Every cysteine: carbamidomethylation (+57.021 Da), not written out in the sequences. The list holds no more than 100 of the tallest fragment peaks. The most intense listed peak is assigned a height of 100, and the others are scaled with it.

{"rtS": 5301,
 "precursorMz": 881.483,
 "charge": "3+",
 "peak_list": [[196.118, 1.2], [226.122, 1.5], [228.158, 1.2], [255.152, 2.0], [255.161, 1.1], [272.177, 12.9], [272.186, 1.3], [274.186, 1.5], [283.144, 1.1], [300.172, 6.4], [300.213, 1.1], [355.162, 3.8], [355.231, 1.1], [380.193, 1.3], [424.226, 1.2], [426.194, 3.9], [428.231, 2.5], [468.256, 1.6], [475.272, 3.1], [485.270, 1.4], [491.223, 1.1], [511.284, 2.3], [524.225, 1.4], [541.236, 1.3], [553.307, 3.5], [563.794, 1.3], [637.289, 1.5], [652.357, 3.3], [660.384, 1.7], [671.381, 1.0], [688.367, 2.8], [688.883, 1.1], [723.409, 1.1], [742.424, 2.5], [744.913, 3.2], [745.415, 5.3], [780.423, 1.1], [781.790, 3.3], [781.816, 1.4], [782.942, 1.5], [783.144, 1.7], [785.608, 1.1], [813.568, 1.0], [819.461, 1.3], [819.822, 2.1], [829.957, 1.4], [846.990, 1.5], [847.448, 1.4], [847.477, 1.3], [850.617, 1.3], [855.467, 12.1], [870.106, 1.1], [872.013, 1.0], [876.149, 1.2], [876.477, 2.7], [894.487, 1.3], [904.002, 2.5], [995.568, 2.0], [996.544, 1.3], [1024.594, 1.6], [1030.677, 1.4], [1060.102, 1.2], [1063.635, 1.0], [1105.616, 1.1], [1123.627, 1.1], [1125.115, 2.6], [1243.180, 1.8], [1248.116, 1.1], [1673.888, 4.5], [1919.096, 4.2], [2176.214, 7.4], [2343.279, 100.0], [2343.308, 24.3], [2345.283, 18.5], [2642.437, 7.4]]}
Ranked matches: no peptide assigned

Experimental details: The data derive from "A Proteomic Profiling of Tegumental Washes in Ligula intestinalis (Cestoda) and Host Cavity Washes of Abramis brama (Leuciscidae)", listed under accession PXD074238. Conditions of this sample: extract: PBS wash with protease inhibitors. The peptides come from proteins digested with trypsin. Spectrometer: timsTOF Pro.